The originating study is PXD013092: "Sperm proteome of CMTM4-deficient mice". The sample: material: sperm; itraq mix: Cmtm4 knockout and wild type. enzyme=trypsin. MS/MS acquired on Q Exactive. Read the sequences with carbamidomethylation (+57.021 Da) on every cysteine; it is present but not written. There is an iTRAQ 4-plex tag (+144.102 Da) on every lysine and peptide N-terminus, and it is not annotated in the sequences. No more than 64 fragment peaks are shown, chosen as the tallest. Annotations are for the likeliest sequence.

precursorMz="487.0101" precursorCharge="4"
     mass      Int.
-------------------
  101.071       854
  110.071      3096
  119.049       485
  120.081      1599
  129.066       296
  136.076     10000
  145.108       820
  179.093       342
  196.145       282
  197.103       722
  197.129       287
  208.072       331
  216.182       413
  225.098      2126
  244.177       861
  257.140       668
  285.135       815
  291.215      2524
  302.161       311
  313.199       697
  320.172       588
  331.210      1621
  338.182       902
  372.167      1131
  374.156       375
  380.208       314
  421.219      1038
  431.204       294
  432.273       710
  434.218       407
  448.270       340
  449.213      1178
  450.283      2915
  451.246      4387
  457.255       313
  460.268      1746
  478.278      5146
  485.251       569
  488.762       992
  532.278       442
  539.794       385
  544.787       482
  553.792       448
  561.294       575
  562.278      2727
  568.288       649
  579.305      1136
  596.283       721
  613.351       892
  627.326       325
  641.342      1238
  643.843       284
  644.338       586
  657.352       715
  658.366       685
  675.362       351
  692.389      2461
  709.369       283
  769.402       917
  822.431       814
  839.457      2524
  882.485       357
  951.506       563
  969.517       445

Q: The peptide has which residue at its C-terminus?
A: Lysine, symbol K.

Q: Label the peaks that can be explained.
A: Q immonium = 101.071; H immonium = 110.071; F immonium = 120.081; Y immonium = 136.076; tag ion = 145.108; int. SH-CO = 197.103; a1 = 216.182; int. SH = 225.098; b1 = 244.177; int. HF-CO = 257.140; int. HF = 285.135; y1 = 291.215; b2-H2O = 313.199; b2 = 331.210; y4-NH3++ = 338.182; int. SHF = 372.167; y2-NH3 = 434.218; a3 = 450.283; y2 = 451.246; b3-H2O = 460.268; b3 = 478.278; int. LSHF = 485.251; y6++ = 488.762; y7++ = 532.278; b8-H2O++ = 544.787; b8++ = 553.792; y3-H2O = 561.294; y3-NH3 = 562.278; y3 = 579.305; a4 = 613.351; b9++ = 627.326; b4 = 641.342; y9-H2O++ = 643.843; y9-NH3++ = 644.338; y4-NH3 = 675.362; y4 = 692.389; b5 = 769.402; y5-NH3 = 822.431; y5 = 839.457; b6 = 882.485; b7-H2O = 951.506; b7 = 969.517

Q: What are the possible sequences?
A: VSFYQLSHFLQCK
Probability correct: 99%

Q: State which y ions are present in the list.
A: y1, y2, y3, y4, y5, y6 and y7.

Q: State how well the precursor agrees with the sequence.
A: The theoretical value, m/z 487.0116, yields a relative error of -3.0 ppm.

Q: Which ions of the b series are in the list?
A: b1, b2, b3, b4, b5, b6, b7, b8 and b9.

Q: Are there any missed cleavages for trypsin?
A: It has none.